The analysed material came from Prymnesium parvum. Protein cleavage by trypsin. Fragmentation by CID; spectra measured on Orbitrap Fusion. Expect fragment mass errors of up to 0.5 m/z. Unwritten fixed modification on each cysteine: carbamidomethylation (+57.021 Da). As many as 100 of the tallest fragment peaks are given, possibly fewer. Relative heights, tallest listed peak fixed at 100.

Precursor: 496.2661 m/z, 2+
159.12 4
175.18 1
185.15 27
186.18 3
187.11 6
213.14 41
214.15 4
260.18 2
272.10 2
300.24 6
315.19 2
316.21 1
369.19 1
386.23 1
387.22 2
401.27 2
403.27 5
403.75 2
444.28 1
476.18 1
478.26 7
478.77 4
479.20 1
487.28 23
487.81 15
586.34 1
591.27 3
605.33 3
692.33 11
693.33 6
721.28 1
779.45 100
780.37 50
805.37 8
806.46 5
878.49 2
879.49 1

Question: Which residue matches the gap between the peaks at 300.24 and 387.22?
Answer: Delta = 86.98; match: serine (S) (residue mass 87.03).

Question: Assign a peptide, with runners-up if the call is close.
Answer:
  IVSSSEELK (0.99)

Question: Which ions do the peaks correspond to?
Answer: 260.18 y2, 605.33 y5, 692.33 y6, 779.45 y7, 213.14 b2, 300.24 b3, 387.22 b4, 185.15 a2, 487.28 p-H2O^2, 780.37 y7 isotope

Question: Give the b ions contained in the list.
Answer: b2, b3 and b4.

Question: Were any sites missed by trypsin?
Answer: Missed sites: 0.